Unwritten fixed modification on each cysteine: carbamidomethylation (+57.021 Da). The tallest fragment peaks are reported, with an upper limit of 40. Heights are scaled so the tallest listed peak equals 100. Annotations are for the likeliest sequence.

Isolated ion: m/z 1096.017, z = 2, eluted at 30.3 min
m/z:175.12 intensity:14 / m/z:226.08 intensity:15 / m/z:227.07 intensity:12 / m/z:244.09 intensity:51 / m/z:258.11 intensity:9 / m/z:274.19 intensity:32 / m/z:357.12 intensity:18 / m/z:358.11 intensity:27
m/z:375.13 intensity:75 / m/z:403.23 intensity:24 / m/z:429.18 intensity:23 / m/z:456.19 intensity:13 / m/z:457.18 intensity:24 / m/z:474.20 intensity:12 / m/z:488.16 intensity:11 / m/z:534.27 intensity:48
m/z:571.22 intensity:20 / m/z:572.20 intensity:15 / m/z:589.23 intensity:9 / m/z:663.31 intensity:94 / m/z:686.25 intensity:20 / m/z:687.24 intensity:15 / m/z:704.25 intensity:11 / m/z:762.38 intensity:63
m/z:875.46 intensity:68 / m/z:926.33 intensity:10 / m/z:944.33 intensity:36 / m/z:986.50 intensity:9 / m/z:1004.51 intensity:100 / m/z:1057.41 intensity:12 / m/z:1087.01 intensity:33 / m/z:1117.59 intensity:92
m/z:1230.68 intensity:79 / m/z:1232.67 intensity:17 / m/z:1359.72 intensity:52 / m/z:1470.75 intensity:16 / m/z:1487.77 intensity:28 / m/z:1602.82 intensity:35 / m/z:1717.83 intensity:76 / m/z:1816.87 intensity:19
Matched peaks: {"y1 +R": 175.12, "y2 +V": 274.19, "y3 +E": 403.23, "y4 +M": 534.27, "y5 +E": 663.31, "y6 +V": 762.38, "y7 +L": 875.46, "y8 +E": 1004.51, "y9 +L": 1117.59, "y10 +L": 1230.68, "y11 +E": 1359.72, "y12 +Q": 1487.77, "y14 +DD": 1717.83, "b2 +QD": 244.09, "b3 +M": 375.13, "b4 +V": 474.20, "b5 +D": 589.23, "b6 +D": 704.25, "y8-18": 986.50, "y12-17": 1470.75, "b2-18": 226.08, "b2-17": 227.07, "b3-18": 357.12, "b3-17": 358.11, "b4-18": 456.19, "b4-17": 457.18, "b5-18": 571.22, "b5-17": 572.20, "b6-18": 686.25, "b8-17": 944.33, "b9-17": 1057.41, "prec-18^2": 1087.01, "int QE": 258.11, "int DDQE": 488.16}
ID: QDMVDDQELLELVEMEVR (99%)
PTMs: none | Formula: C91H151N23O35S2 | Calculated mass: 2190.0184 Da | Share of listed intensity explained: 91% | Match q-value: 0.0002 | Protein: Elongation factor Tu (tuf, P56003) | Position in protein: 138-155 | Organism: Helicobacter pylori | Measured neutral mass: 2190.019 Da

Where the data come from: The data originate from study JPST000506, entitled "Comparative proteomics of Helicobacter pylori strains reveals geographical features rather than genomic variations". Sample conditions: organism: Helicobacter pylori. Digestion protease: trypsin.